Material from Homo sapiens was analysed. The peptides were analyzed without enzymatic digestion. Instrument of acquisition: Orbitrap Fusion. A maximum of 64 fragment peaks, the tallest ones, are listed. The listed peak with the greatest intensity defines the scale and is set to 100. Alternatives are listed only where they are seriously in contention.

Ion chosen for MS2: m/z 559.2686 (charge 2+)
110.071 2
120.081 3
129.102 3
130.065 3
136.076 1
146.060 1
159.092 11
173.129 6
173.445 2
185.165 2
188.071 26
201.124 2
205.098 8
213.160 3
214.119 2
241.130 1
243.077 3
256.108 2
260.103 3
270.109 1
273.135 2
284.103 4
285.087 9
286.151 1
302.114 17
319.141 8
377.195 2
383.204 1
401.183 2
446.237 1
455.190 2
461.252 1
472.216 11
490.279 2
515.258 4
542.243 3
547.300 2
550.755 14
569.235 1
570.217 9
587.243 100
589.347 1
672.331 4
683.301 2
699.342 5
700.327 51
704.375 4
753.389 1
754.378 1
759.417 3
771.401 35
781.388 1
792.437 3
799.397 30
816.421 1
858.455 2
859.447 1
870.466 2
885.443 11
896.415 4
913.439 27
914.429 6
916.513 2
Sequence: READDIVNW
Reliability: confident, 99%
PTMs: none | Elemental formula: C48H72N14O17 | Calculated mass: 1116.5200 Da | Bonds covered: 6 of 8 | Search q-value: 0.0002 | Protein: Protein disulfide-isomerase (P4HB, P07237) | Residues: 120-128 | Neutral mass: 1116.523 Da | Residues the ladder does not order: R1-E2, A3-D4
What each peak is:
* 205.098 = y1
* 319.141 = y2
* 286.151 = b2
* 472.216 = b4
* 587.243 = b5
* 700.327 = b6
* 799.397 = b7
* 913.439 = b8
* 302.114 = y2-17
* 401.183 = y3-17
* 455.190 = b4-17
* 569.235 = b5-18
* 570.217 = b5-17
* 683.301 = b6-17
* 781.388 = b7-18
* 896.415 = b8-17
* 672.331 = a6
* 771.401 = a7
* 885.443 = a8
* 550.755 = parent-17^2
* 185.165 = internal IV-28
* 213.160 = internal IV
* 214.119 = internal VN
* 159.092 = imm(W)